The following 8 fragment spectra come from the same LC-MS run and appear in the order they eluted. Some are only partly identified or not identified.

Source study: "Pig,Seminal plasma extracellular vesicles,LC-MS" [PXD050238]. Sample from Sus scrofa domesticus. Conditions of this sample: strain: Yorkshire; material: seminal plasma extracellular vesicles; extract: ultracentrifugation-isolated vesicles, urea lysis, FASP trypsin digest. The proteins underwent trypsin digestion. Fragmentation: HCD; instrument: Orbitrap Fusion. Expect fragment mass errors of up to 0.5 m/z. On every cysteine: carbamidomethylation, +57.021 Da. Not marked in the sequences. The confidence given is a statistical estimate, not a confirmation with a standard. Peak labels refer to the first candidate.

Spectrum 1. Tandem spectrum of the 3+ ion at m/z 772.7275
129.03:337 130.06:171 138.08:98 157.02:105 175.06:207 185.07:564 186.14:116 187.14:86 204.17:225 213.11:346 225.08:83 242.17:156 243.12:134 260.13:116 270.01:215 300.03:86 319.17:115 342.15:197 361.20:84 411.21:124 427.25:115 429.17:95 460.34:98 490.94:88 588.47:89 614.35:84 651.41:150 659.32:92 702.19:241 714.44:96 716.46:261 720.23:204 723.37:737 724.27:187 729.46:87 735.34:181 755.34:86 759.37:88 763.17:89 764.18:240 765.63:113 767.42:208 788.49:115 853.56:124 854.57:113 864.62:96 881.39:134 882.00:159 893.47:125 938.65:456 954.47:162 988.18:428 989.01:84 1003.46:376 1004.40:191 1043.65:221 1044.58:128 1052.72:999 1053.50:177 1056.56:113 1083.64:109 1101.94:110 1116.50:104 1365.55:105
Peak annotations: y1+ +R 175.06 | y3+ +VS 361.20 | y4+ +V 460.34 | y6+ +QQ 716.46 | y7++ +H 427.25 | y13++ 788.49 | y15++ +GE 881.39 | y16++ +N 938.65 | y17++ +V 988.18 | y18++ +E 1052.72 | y18+++ 702.19 | y19++ +V 1101.94 | y19+++ 735.34 | b2+ +LV 213.11 | b3+ +E 342.15 | b10+ 1083.64 | y18-H2O++ 1043.65 | a2+ 185.07 | b7-H2O+ or b13-H2O++ 723.37 | y8+ or b9+ 954.47
Sequence: LVEVNGENVEKETHQQVVSR with a sodium ion in place of a proton (+21.982 Da); the site is not settled
ID confidence: 90%

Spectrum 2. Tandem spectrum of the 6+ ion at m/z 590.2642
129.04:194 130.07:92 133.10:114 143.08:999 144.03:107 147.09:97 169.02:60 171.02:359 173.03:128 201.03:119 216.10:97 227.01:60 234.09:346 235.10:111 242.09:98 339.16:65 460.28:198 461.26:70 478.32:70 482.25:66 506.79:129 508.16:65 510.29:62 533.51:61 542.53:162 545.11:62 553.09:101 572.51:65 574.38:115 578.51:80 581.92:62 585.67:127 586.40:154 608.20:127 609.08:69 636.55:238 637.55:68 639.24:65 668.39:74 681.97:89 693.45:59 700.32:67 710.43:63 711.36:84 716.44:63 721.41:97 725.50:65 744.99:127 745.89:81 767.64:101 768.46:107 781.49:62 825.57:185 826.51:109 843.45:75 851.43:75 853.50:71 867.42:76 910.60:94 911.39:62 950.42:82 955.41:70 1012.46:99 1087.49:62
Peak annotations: y1+ +K 147.09 | y2+ +S 234.09 | y4+ +PE 460.28 | y5+ +N 574.38 | y6+ +F 721.41 | y8+ +PH 955.41 | y8++ 478.32 | y9+ +G 1012.46 | y9++ 506.79 | y10++ +A 542.53 | y11++ +S 585.67 | y12++ +T 636.55 | y13++ +C 716.44 | y14++ +G 744.99 | b2+ +GL 171.02 | b3+ +A 242.09 | b13++ 693.45 | b17++ 910.60 | y1-H2O+ 129.04 | y2-H2O+ 216.10 | a2+ 143.08 | y4+ iso1 461.26
Sequence: GLAEGDHGFHVHQFGDN(deam)TQGCTSAGPHFNPESK
ID confidence: 50%
Also possible: GLAEGDHGFHVHQ(deam)FGDNTQGCTSAGPHFNPESK (25%); GLAEGDHGFHVHQFGDNTQGCTSAGPHFNPESK picked at isotope +1 (10%); GLAEGDHGFHVHQFGDNTQ(deam)GCTSAGPHFNPESK (10%)

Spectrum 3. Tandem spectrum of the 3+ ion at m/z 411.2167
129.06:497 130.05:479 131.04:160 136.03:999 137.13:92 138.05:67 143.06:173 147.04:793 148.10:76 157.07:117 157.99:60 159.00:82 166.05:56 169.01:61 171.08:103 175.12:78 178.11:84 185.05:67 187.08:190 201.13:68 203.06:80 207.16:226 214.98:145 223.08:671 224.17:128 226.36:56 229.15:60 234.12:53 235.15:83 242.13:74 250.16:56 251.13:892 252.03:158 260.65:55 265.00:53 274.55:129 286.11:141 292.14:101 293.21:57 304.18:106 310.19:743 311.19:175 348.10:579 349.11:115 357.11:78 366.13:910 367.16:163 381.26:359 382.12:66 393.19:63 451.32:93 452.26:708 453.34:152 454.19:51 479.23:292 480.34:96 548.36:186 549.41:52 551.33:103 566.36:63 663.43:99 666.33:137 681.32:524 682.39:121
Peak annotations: y1+ +K 147.04 | y2+ +Y 310.19 | y3+ +A 381.26 | y4+ +A 452.26 | y5+ +V 551.33 | y6+ +N(deam) 666.33 | b2+ +HL 251.13 | b3+ +D 366.13 | b4+ +L 479.23 | b5+ +S 566.36 | b6+ +N(deam) 681.32 | y1-H2O+ 129.06 | y2-H2O+ 292.14 | a2+ 223.08 | imm Y 136.03 | b3+ iso1 367.16 | y3+ iso1 382.12 | y4+ iso1 453.34 | b4+ iso1 480.34 | b6+ iso1 682.39
Sequence: HLDLSN(deam)VAAYK
ID confidence: 99%

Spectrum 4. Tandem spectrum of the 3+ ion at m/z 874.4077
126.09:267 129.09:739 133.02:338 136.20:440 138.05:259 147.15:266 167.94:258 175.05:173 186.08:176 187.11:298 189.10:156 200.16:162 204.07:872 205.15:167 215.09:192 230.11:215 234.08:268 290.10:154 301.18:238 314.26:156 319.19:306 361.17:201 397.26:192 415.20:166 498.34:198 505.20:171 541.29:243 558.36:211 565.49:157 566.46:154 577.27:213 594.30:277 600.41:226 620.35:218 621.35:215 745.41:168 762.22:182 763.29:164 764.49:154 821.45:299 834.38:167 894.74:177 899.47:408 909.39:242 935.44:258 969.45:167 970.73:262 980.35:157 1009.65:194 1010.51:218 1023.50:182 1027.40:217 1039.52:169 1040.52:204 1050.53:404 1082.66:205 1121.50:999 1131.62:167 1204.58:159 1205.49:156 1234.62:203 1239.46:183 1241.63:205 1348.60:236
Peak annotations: y1+ +K 147.15 | y2+ +G 204.07 | y3+ +D 319.19 | y4+ +W 505.20 | y7+ +HQE 899.47 | y8+ +Q 1027.40 | y10+ +LV 1239.46 | y10++ 620.35 | y14++ 821.45 | b2+ +KT 230.11 | b5+ +QTV 558.36 | b8+ +CDF 980.35 | y1-H2O+ 129.09 | y2-H2O+ 186.08 | y2-NH3+ 187.11 | y3-H2O+ 301.18 | y6-NH3+ 745.41 | y8-NH3+ 1010.51 | b9++ or b5-NH3+ 541.29 | y6+ or y13-H2O++ 762.22
Sequence: KTQTVCDFTN(deam)GELVQHQEWDGK
ID confidence: 85%
Also possible: another sequence or form (15%)

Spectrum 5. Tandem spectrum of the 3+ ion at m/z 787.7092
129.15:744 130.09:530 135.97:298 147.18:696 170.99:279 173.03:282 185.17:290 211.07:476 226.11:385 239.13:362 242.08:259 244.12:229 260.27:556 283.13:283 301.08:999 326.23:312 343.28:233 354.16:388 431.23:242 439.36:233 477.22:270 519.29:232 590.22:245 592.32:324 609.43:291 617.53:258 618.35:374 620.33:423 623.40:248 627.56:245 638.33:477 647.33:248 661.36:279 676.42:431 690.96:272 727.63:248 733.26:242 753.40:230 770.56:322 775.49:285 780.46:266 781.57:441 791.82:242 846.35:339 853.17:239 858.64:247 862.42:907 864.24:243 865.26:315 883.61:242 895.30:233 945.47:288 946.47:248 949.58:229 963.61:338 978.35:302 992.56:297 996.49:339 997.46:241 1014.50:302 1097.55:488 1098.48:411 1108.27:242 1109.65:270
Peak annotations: y1+ +K 147.18 | y2+ +I 260.27 | y5+ +VEE 617.53 | y6+ +Y 780.46 | y8+ +TD 996.49 | y9+ +T 1097.55 | b2+ +EN 244.12 | b3+ +G 301.08 | b6+ +VTH 638.33 | b9+ +PID 963.61 | y1-H2O+ 129.15 | b2-H2O+ 226.11 | b3-H2O+ 283.13 | b6-H2O+ 620.33 | b9-H2O+ 945.47 | b11-H2O++ 623.40 | parent-H2O+++ 781.57 | imm Y 135.97 | y8+ iso1 997.46 | y9+ iso1 1098.48
Sequence: ENGVTHPIDYHTTDYVEEIK picked at isotope +1
ID confidence: 99%

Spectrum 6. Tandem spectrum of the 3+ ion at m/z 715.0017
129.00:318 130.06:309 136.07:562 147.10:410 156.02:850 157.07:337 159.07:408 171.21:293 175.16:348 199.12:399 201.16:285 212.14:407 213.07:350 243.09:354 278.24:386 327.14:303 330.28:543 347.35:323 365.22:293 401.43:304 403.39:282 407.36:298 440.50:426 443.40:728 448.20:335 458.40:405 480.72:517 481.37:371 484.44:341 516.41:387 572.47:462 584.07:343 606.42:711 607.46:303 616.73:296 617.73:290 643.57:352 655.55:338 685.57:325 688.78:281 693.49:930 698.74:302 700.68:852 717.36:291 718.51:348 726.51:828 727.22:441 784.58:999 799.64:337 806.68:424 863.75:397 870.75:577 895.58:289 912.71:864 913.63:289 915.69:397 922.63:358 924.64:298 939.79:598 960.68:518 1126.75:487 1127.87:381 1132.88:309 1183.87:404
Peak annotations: y1+ +H 156.02 | y2+ +S 243.09 | y3+ +S 330.28 | y4+ +L 443.40 | y5+ +Y 606.42 | y6+ +S 693.49 | y7+ +L 806.68 | y8+ +G 863.75 | y9+ +P 960.68 | y11+ +DG 1132.88 | y12++ +V 616.73 | b4+ 572.47 | b6+ +PD 784.58 | b7+ +Q 912.71 | b9+ +VD 1126.75 | b7-NH3+ 895.58 | imm Y 136.07 | imm W 159.07 | y5+ iso1 607.46 | b7+ iso1 913.63 | b9+ iso1 1127.87
Sequence: NWRDPDQVDGPGLSYLSSH
ID confidence: 99%

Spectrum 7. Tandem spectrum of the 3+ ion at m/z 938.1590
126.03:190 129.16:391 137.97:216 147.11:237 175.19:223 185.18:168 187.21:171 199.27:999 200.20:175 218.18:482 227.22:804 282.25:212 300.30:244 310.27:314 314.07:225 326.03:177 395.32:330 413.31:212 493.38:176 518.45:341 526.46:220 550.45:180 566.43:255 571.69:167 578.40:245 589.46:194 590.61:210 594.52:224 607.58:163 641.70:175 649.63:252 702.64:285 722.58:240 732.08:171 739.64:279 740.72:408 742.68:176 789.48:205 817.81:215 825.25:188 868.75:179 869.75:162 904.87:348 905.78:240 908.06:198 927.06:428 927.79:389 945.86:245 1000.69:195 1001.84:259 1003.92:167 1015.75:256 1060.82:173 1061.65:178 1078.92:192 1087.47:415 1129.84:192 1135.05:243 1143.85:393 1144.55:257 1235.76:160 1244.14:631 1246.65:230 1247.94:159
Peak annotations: y1+ +K 147.11 | y2+ +A 218.18 | y5+ +GQD 518.45 | y6+ +A 589.46 | y7+ +L 702.64 | y9+ +KD 945.86 | y10+ +D 1060.82 | y20++ 1087.47 | y21++ +L 1143.85 | b2+ +IL 227.22 | b4+ +VS 413.31 | b5+ +L 526.46 | y1-H2O+ 129.16 | a2+ 199.27 | a7+ 739.64
Sequence: ILVSLLQANREEGDNVDKDLAGQDAK picked at isotope +1
ID confidence: 85%
Also possible: ILVSLLQAN(deam)REEGDNVDKDLAGQDAK (5%); ILVSLLQANREEGDN(deam)VDKDLAGQDAK (5%)
Deamidation and a 13C precursor both add about 1 Da.

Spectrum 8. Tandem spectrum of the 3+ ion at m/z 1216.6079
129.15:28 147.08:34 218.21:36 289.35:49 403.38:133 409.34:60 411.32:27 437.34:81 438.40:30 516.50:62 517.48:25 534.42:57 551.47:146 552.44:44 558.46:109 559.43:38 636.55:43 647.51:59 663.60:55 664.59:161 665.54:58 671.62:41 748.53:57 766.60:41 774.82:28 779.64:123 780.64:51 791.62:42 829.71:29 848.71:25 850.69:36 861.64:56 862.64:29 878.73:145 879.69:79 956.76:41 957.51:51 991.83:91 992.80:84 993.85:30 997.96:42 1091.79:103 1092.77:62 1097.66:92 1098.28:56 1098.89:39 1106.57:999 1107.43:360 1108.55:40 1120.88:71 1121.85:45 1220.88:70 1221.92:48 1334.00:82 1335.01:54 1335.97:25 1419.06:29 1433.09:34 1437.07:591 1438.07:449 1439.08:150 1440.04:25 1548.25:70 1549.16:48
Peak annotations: b4+ 437.34 | b5+ +N 551.47 | b6+ +I 664.59 | b7+ +D 779.64 | b8+ +V 878.73 | b10+ +LE 1120.88 | b15++ 848.71 | b18++ +INA 997.96 | b5-NH3+ 534.42 | b6-NH3+ 647.51 | b8-NH3+ 861.64 | a8+ 850.69 | b9+ or y9+ 991.83 | b4+ iso1 438.40 | b5+ iso1 552.44 | b6+ iso1 665.54 | b8-NH3+ iso1 862.64 | b8+ iso1 879.69 | b10+ iso1 1121.85
Sequence: LGEHNIDVLEGNEQFINAAKIITHPNFNGNTLD
ID confidence: 85%
Also possible: another sequence or form (15%)